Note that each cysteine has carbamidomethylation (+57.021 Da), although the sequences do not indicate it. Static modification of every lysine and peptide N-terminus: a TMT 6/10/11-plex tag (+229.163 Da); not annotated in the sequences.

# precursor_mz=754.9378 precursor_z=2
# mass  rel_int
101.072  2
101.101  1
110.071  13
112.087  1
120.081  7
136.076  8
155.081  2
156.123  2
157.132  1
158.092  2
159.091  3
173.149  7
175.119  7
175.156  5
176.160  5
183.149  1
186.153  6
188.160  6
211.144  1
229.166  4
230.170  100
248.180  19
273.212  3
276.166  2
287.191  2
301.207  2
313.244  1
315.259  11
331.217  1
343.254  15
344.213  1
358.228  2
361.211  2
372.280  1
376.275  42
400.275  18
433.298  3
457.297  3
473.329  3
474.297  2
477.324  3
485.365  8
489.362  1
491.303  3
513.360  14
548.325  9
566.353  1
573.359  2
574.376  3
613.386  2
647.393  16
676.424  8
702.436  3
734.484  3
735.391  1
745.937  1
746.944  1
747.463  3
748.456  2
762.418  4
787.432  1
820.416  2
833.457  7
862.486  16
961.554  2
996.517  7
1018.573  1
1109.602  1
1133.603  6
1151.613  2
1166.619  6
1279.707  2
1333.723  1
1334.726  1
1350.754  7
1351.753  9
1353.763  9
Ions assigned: y1 = 376.275 | y2 = 491.303 | y3 = 548.325 | y4 = 647.393 | y5 = 762.418 | y6 = 833.457 | y7 = 996.517 | y8 = 1109.602 | y9 = 1166.619 | b1 = 343.254 | b2 = 400.275 | b3 = 513.360 | b4 = 676.424 | b5 = 747.463 | b6 = 862.486 | b7 = 961.554 | b8 = 1018.573 | b9 = 1133.603 | a1 = 315.259 | a2 = 372.280 | a3 = 485.365 | prec-H2O^2 = 745.937 | imm. Y = 136.076 | tag ion = 230.170
ID: LGIYADVGDK
Posterior probability: 99%
Modified residues: only the fixed ones
Formula: C63[13C]8H115N13[15N]2O20
Precursor mass error: -2.7 ppm
Share of listed intensity explained: 63%
Bond coverage: 9 of 9
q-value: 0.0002
Precursor neutral mass: 1507.861 Da
Residues whose order the peaks leave open: none

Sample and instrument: The sample was sourced from Oreochromis niloticus niloticus. Digested with trypsin. How were the spectra acquired? On Q Exactive, using HCD.